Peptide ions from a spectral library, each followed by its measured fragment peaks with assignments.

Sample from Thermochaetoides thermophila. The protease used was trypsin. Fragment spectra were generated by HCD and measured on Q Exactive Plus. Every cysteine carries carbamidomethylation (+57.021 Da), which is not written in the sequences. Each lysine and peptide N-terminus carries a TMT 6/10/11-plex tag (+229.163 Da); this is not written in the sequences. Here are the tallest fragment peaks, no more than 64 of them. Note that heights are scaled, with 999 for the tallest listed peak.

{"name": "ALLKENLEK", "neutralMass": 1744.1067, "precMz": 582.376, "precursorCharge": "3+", "mz": [110.071, 136.076, 145.592, 149.546, 149.552, 149.560, 149.566, 173.149, 175.119, 176.160, 188.159, 230.170, 248.180, 273.212, 301.207, 366.140, 376.275, 386.296, 414.290, 433.298, 442.820, 473.329, 493.344, 503.789, 505.319, 507.341, 515.336, 515.853, 527.375, 528.862, 530.348, 550.367, 558.678, 560.330, 563.358, 564.363, 567.372, 567.989, 576.371, 576.703, 600.389, 606.907, 609.875, 618.402, 620.904, 644.384, 666.418, 671.431, 685.425, 694.432, 715.421, 716.438, 722.961, 732.446, 757.978, 758.480, 785.485, 785.989, 793.493, 793.998, 794.498, 809.503, 830.443, 861.489], "i": [33, 16, 16, 18, 27, 35, 17, 26, 19, 20, 17, 300, 50, 39, 113, 17, 136, 19, 80, 23, 56, 39, 33, 32, 88, 103, 20, 17, 56, 96, 46, 18, 18, 30, 18, 126, 17, 16, 70, 230, 16, 40, 87, 67, 66, 26, 101, 22, 117, 100, 20, 20, 133, 88, 16, 186, 52, 91, 24, 300, 999, 19, 19, 55], "ion": ["", "", "", "", "", "", "", "", "", "", "", "tag ion", "", "a1", "b1", "", "y1", "a2", "b2", "", "b4++", "", "", "", "y2", "b5++", "", "", "b3", "", "", "", "", "", "", "b6++", "", "", "prec-H2O+++", "prec-NH3+++", "y3-H2O", "", "y6++", "y3", "b7++", "", "y7++", "", "b8++", "", "y4-NH3", "", "y8++", "y4", "", "", "", "", "", "", "", "", "", "y5"]}
Estimated probability: 0.99

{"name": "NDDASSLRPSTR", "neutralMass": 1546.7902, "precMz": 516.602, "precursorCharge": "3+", "mz": [112.087, 115.086, 149.546, 149.552, 149.560, 149.566, 158.092, 173.469, 175.118, 230.170, 230.629, 248.180, 301.206, 344.212, 376.274, 443.222, 456.270, 459.239, 460.250, 473.327, 478.765, 484.291, 484.805, 485.309, 487.285, 487.771, 494.807, 501.929, 506.600, 510.599, 544.779, 545.283, 574.266, 599.325, 602.797, 627.329, 636.344, 636.820, 645.303, 655.347, 657.412, 659.821, 665.338, 673.348, 678.341, 687.339, 688.334, 695.338, 695.838, 696.342, 696.843, 701.435, 712.409, 714.324, 732.334, 783.411, 799.441, 801.356, 819.368, 874.526, 876.524, 877.533, 886.470, 932.445], "i": [88, 54, 78, 127, 141, 78, 62, 91, 382, 256, 70, 95, 55, 78, 56, 79, 90, 247, 745, 59, 51, 66, 51, 710, 71, 975, 72, 147, 140, 363, 170, 362, 999, 235, 100, 97, 52, 59, 301, 53, 86, 96, 55, 224, 62, 189, 176, 94, 407, 692, 815, 49, 173, 114, 191, 70, 204, 138, 218, 91, 83, 106, 152, 61], "ion": ["Imm-R-NH3", "", "", "", "", "", "y1-NH3", "", "y1", "tag ion", "y4++", "", "", "b1", "", "y4-NH3", "", "b2", "y4", "", "y9-H2O++", "", "", "", "", "y9++", "", "", "", "prec-H2O+++", "b8++", "y10++", "b3", "y5-NH3", "y11++", "", "", "b10++", "b4", "", "", "", "", "", "b11-H2O++", "b11++", "", "", "", "", "", "", "y6-NH3", "b5-H2O", "b5", "", "y7-NH3", "b6-H2O", "b6", "", "", "", "y8-NH3", "b7"]}
Estimated probability: 0.99

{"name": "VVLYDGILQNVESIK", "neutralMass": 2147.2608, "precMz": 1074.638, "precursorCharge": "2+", "mz": [110.071, 119.403, 119.459, 119.464, 120.080, 136.075, 159.091, 173.149, 173.465, 173.474, 186.153, 204.086, 230.170, 248.180, 301.243, 328.233, 329.238, 376.274, 400.310, 428.306, 489.358, 495.297, 513.394, 540.388, 541.390, 576.391, 676.457, 687.421, 704.453, 705.433, 722.421, 804.502, 818.478, 819.480, 876.500, 901.519, 902.508, 918.545, 961.591, 988.576, 989.585, 1029.579, 1046.602, 1065.631, 1066.128, 1102.668, 1159.685, 1175.672, 1230.734, 1272.764, 1311.791, 1312.764, 1329.791, 1344.765, 1426.797, 1443.831, 1444.824, 1572.871, 1607.879, 1659.901, 1720.951, 1755.977, 1820.036, 1931.275], "i": [52, 79, 73, 36, 41, 44, 42, 66, 374, 72, 33, 35, 923, 72, 391, 38, 852, 769, 100, 937, 203, 33, 84, 54, 778, 550, 80, 52, 330, 441, 39, 185, 44, 999, 444, 40, 35, 375, 196, 42, 532, 109, 343, 214, 364, 313, 462, 35, 164, 53, 41, 72, 580, 141, 35, 78, 258, 68, 220, 35, 98, 40, 44, 68], "ion": ["", "", "", "", "", "Imm-Y", "", "", "", "", "", "", "tag ion", "", "a1", "", "b1", "y1", "a2", "b2", "y2", "", "a3", "", "b3", "y3", "a4", "y4-H2O", "b4", "y4", "", "y5", "", "b5", "b6", "y6-NH3", "", "y6", "a7", "", "b7", "y7-NH3", "y7", "prec-H2O++", "prec-NH3++", "b8", "y8", "", "b9", "y9", "y10-H2O", "y10-NH3", "y10", "b10", "", "b11", "y11", "b12", "y12", "b13", "y13", "b14-NH3", "y14", ""]}
Estimated probability: 0.99

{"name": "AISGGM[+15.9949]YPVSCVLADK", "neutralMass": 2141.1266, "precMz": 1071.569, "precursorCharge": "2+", "mz": [110.070, 115.507, 115.563, 138.054, 155.081, 159.091, 173.466, 204.086, 230.170, 235.118, 248.179, 263.068, 273.211, 276.100, 301.206, 316.128, 336.164, 344.212, 376.274, 386.296, 413.159, 414.290, 491.302, 501.324, 510.210, 537.287, 558.340, 562.339, 615.362, 675.422, 697.319, 698.402, 762.401, 774.488, 807.455, 829.355, 833.468, 857.345, 861.465, 925.463, 930.416, 934.524, 944.378, 995.566, 996.584, 1021.553, 1030.559, 1031.533, 1039.064, 1039.568, 1057.589, 1062.558, 1064.558, 1073.418, 1146.081, 1217.674, 1271.487, 1335.485, 1380.728, 1403.707, 1448.558, 1449.573, 1664.841, 1931.311], "i": [29, 23, 25, 45, 23, 76, 370, 40, 262, 44, 60, 30, 53, 159, 107, 25, 25, 44, 270, 70, 35, 110, 68, 45, 79, 24, 35, 101, 51, 62, 26, 57, 59, 32, 61, 39, 43, 56, 124, 77, 25, 33, 27, 48, 31, 118, 28, 25, 72, 999, 46, 41, 58, 54, 62, 182, 79, 77, 37, 45, 26, 30, 32, 28], "ion": ["", "", "", "", "", "", "", "", "tag ion", "", "", "", "a1", "", "b1", "", "", "", "y1", "a2", "", "b2", "y2", "b3", "", "", "b4", "y3", "b5", "y4", "", "b6-CH4SO", "b6", "y5", "", "", "", "", "b7-CH4SO", "b7", "", "y6", "", "", "", "y7", "", "", "", "prec-CH4SO++", "b9-CH4SO", "prec-H2O++", "", "", "", "y9", "", "", "y10", "b12-CH4SO", "", "", "y14-CH4SO", ""]}
Estimated probability: 0.99

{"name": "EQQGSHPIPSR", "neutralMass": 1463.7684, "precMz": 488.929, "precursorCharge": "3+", "mz": [110.071, 112.086, 158.092, 173.465, 175.118, 179.092, 183.149, 197.103, 211.144, 230.170, 235.118, 245.124, 248.180, 252.652, 285.172, 299.171, 308.168, 336.679, 341.191, 342.176, 353.703, 359.202, 376.274, 416.714, 425.721, 426.216, 434.726, 439.718, 448.723, 459.275, 472.287, 482.925, 487.270, 497.249, 504.297, 539.794, 551.330, 552.317, 553.791, 569.339, 587.330, 601.312, 615.327, 644.353, 654.330, 655.328, 656.886, 658.363, 672.350, 706.400, 729.372, 731.388, 741.372, 758.380, 759.382, 803.390, 818.449, 819.454, 820.375, 822.388, 850.452, 868.448, 878.428, 896.442], "i": [505, 16, 19, 52, 128, 21, 115, 29, 32, 91, 17, 17, 66, 18, 43, 19, 19, 23, 25, 128, 47, 330, 44, 24, 55, 18, 161, 61, 97, 18, 67, 33, 107, 22, 45, 39, 22, 17, 29, 999, 32, 18, 71, 17, 18, 27, 17, 34, 212, 43, 19, 209, 149, 19, 499, 19, 39, 103, 42, 32, 32, 43, 20, 69], "ion": ["Imm-H", "Imm-R-NH3", "y1-NH3", "", "y1", "", "PI-CO internal", "", "PI internal", "tag ion", "HP internal", "y2-NH3", "", "", "y5++", "", "", "", "y3-H2O", "y3-NH3", "y6++", "y3", "", "", "", "", "", "b6-H2O++", "b6++", "a2", "y4", "prec-H2O+++", "b2", "b7++", "", "", "y5-H2O", "y5-NH3", "b8++", "y5", "a3", "", "b3", "a4", "", "b4-NH3", "", "", "b4", "y6", "", "a5", "b5-H2O", "", "b5", "", "", "", "", "", "y8", "a6", "b6-H2O", "b6"]}
Estimated probability: 0.99

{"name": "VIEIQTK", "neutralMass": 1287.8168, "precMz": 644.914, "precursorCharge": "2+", "mz": [110.071, 120.081, 136.075, 173.149, 173.468, 175.119, 186.153, 188.159, 223.144, 230.170, 248.180, 301.243, 329.238, 365.237, 376.275, 408.272, 414.326, 442.322, 476.306, 477.323, 486.789, 492.264, 515.254, 543.330, 543.371, 571.364, 587.375, 588.355, 605.382, 616.403, 621.997, 622.330, 622.901, 623.744, 635.910, 636.407, 656.455, 662.370, 667.685, 668.019, 668.354, 684.448, 718.466, 728.454, 733.409, 784.513, 812.507, 829.498, 846.497, 847.507, 913.555, 923.464, 931.564, 960.591, 1059.659, 1114.683, 1115.686, 1116.685, 1130.695, 1131.698, 1132.698, 1133.566, 1133.705, 1134.705], "i": [69, 40, 39, 92, 80, 107, 39, 38, 34, 999, 240, 455, 851, 46, 348, 59, 65, 396, 53, 355, 87, 75, 37, 108, 80, 680, 44, 67, 514, 61, 61, 40, 91, 47, 179, 186, 66, 81, 98, 138, 52, 388, 471, 38, 100, 40, 307, 57, 49, 583, 134, 37, 91, 873, 268, 50, 57, 88, 106, 536, 652, 34, 867, 979], "ion": ["", "", "", "", "", "", "", "", "", "tag ion", "", "a1", "b1", "", "y1", "", "a2", "b2", "", "y2", "", "", "", "", "a3", "b3", "y3-H2O", "y3-NH3", "y3", "", "", "", "", "", "prec-H2O++", "prec-NH3++", "a4", "", "", "", "", "b4", "y4", "", "", "a5", "b5", "y5-H2O", "", "y5", "b6", "", "", "y6", "", "", "", "", "", "", "", "", "", ""]}
Estimated probability: 0.99